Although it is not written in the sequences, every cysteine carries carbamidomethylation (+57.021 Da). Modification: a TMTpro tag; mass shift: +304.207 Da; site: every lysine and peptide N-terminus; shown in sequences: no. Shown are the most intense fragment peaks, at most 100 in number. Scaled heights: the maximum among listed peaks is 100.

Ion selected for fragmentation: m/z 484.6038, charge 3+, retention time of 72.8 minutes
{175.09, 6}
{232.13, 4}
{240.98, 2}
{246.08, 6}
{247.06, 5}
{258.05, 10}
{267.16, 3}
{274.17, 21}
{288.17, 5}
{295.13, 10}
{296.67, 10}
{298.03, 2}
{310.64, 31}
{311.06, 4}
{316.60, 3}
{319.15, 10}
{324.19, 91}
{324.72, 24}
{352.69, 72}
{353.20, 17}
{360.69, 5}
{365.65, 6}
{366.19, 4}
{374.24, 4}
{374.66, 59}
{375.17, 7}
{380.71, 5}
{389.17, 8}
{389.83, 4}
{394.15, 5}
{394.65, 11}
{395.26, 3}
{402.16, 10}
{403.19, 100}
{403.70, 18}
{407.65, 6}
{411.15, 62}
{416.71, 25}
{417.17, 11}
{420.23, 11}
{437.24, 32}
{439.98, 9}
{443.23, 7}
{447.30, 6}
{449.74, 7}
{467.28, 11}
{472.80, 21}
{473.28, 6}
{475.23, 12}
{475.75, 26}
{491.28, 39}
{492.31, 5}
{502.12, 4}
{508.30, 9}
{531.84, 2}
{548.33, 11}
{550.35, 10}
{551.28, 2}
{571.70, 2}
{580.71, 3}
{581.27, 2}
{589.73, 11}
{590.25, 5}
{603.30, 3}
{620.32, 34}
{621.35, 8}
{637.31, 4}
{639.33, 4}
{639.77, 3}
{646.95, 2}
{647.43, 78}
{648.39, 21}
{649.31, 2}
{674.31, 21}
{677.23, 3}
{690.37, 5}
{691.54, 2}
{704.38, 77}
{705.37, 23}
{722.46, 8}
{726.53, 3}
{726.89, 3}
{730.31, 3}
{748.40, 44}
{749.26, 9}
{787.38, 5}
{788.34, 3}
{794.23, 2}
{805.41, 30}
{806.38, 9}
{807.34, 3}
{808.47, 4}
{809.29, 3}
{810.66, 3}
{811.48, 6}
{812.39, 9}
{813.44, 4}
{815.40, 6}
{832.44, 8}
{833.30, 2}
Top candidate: WEQGPLYVR 0.99
Formula: C62[13C]7H103N15[15N]2O17
Precursor error: +0.2 ppm
Share of listed intensity explained: 56%
Bond coverage: 8 of 8
Source protein: non-specific serine/threonine protein kinase (KY5_2389c, A0A291Q7F2)
Fragment matches:
mz,ion
175.09,y1
274.17,y2
324.19,y5^2
352.69,y6^2
403.19,b4^2
416.71,y7^2
420.23,y3-17
437.24,y3
491.28,b1
492.31,b1 iso1
508.30,b6^2
550.35,y4
551.28,y4 iso1
589.73,b7^2
620.32,b2
621.35,b2 iso1
647.43,y5
648.39,y5 iso1
704.38,y6
705.37,y6 iso1
748.40,b3
749.26,b3 iso1
805.41,b4
806.38,b4 iso1
832.44,y7
833.30,y7 iso1

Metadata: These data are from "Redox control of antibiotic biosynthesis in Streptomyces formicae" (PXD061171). The biological material was derived from Streptomyces formicae. The peptides come from proteins digested with trypsin. Recorded with CID fragmentation (instrument: Orbitrap Eclipse). Fragments were measured at unit resolution, so match them within 0.5 m/z.